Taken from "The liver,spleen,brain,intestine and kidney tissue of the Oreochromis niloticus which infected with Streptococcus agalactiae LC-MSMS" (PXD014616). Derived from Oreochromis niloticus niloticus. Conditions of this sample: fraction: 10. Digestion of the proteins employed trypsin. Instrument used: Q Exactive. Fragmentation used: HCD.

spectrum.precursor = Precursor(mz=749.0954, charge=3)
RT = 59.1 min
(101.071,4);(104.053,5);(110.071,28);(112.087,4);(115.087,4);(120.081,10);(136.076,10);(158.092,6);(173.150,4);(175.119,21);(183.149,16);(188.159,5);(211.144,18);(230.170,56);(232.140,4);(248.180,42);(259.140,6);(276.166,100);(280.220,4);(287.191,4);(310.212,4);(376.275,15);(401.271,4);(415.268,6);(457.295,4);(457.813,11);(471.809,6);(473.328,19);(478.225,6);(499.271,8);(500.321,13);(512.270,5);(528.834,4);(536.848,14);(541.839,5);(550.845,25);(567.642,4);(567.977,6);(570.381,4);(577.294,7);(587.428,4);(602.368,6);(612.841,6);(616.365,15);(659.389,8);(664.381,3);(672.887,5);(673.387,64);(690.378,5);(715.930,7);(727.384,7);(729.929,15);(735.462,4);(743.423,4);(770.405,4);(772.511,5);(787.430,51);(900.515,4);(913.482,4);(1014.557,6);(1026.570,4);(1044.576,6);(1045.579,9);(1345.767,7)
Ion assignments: y1 +R (175.119); y2 +T (276.166); y4 +SD (478.225); y5 +V (577.294); y6 +L (690.378); y7 +P (787.430); y8 +I (900.515); y9 +N (1014.557); b1 +[TMT6plex]-K[TMT6plex] (587.428); b3 +QG (772.511); b4++ +G (415.268); b5++ +L (471.809); b6++ +G (500.321); b7++ +T (550.845); b8++ +M (616.365); b9 +N (1345.767); b9++ (673.387); b10++ +I (729.929); y1-NH3 (158.092); y2-NH3 (259.140); y7-NH3 (770.405); y9-NH3++ (499.271); b7-H2O++ (541.839); b9-H2O++ (664.381); prec-NH3+++ (743.423); internal IP-CO (183.149); internal IP (211.144); internal PLV (310.212); internal PLVSD (512.270); imm. Q (101.071); imm. M (104.053); imm. R-NH3 (112.087); tag ion (230.170)
Proposed peptide: [TMT6plex]-K[TMT6plex]QGGLGTMNIPLVSDTR
Probability: 99%
Precursor mass error: -1.0 ppm
Matched intensity: 66%
Backbone bonds with an ion: 14 of 16
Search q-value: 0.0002